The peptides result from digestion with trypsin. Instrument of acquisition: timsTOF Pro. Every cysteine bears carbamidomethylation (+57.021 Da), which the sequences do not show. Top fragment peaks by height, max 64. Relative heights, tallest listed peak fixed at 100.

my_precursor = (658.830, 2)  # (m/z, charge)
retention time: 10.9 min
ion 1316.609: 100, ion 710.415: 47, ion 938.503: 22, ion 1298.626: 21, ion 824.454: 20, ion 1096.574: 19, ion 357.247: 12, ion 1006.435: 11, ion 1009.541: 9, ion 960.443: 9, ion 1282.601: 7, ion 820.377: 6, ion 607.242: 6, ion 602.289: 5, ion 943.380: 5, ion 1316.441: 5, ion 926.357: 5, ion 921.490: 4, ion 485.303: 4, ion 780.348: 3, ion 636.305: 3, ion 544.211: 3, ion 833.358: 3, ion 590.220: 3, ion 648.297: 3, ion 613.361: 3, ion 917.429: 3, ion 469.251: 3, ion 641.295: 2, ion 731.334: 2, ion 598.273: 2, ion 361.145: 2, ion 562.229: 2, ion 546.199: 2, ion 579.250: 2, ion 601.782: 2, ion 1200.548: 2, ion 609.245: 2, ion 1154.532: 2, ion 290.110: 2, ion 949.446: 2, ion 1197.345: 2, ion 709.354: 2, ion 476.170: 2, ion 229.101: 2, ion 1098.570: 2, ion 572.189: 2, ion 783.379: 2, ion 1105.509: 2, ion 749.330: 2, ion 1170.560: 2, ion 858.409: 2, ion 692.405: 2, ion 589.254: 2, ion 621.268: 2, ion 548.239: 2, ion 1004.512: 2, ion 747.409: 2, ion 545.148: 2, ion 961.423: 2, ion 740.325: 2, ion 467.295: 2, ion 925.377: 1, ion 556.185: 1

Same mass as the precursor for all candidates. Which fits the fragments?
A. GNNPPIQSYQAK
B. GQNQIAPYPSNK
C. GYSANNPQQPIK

C, sequence GYSANNPQQPIK. b and y ion matches: 1 for A, 2 for B and 10 for C.

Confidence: near certain
Annotation:
- y3, 357.25
- y4, 485.30
- y5, 613.36
- y6, 710.42
- y7, 824.45
- y8, 938.50
- y9, 1009.54
- y10, 1096.57
- b6, 607.24
- b11, 1170.56
- y4-H2O, 467.30
- y8-NH3, 921.49
- b3-H2O, 290.11
- b4-H2O, 361.15
- b5-NH3, 476.17
- b6-NH3, 590.22
- b9-NH3, 943.38
- a6, 579.25